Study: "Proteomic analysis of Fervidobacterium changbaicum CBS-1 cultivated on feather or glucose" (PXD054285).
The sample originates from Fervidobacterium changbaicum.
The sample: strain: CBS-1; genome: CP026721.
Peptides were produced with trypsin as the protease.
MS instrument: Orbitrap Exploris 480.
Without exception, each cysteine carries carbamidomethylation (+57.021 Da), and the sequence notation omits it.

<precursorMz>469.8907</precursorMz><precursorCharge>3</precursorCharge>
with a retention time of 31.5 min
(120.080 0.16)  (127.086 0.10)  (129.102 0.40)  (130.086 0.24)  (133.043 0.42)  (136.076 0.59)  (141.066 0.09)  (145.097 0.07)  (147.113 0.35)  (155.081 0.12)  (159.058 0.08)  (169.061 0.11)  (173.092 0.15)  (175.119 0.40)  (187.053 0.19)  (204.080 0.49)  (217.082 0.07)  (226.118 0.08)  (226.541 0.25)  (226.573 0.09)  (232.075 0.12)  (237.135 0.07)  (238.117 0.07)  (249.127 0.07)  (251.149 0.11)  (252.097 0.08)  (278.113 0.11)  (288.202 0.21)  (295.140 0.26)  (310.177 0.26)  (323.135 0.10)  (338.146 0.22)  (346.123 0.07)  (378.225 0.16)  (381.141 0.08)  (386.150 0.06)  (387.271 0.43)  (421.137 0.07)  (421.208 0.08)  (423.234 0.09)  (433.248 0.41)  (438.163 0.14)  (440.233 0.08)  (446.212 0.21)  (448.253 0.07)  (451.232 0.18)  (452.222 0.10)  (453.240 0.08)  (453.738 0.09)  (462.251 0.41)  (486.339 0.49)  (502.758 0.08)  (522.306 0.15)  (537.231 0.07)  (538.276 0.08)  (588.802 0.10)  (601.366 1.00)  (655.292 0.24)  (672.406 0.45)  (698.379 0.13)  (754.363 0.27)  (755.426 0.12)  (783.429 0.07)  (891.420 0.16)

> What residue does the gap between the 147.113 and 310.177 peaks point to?
The spacing comes out at 163.064. That corresponds to tyrosine (Y), residue mass 163.063.

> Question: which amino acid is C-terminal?
Lysine, symbol K.

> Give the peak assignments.
y1: 147.11
y2: 310.18
y5: 655.29
y6: 754.36
y7: 891.42
y7^2+: 446.21
y8^2+: 502.76
y9^2+: 538.28
y10^2+: 588.80
b2: 232.08
y1-H2O: 129.10
y1-NH3: 130.09
y3-H2O: 421.21
b4-H2O: 386.15
a1: 133.04
a2: 204.08
int. TDE: 346.12
int. TALH: 423.23
immonium Y: 136.08

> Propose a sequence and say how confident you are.
CATALHVTDEYK
Match confidence: 99%

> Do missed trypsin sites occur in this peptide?
No.

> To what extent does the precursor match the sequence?
The error is +0.2 ppm relative to the theoretical m/z of 469.8906.